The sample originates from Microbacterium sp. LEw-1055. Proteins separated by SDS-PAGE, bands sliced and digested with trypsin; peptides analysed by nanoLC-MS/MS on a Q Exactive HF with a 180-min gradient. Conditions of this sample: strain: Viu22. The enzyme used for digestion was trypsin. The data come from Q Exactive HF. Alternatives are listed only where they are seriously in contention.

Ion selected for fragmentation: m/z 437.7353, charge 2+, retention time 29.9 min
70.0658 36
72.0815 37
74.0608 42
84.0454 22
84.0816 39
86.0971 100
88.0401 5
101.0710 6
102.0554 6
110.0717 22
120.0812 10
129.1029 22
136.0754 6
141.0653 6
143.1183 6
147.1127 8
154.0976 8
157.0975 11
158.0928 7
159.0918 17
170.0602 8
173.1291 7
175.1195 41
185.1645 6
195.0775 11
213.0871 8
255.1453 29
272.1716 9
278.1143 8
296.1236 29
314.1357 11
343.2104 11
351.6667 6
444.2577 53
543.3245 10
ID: [Acetyl]-STTVTAPR
Reliability: 0.99
Modified residues: acetylation on the N-terminus; Elemental formula: C36H63N11O14; Monoisotopic mass: 873.4556 Da; Precursor mass error: +0.5 ppm; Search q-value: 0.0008; Observed mass: 873.456 Da
Ion assignments: 175.1195 -> y1 +R | 272.1716 -> y2 +P | 343.2104 -> y3 +A | 444.2577 -> y4 +T | 543.3245 -> y5 +V | 158.0928 -> y1-NH3 | 255.1453 -> y2-NH3 | 213.0871 -> b2-H2O | 314.1357 -> b3-H2O | 102.0554 -> a1 | 70.0658 -> imm(P) | 72.0815 -> imm(V) | 74.0608 -> imm(T)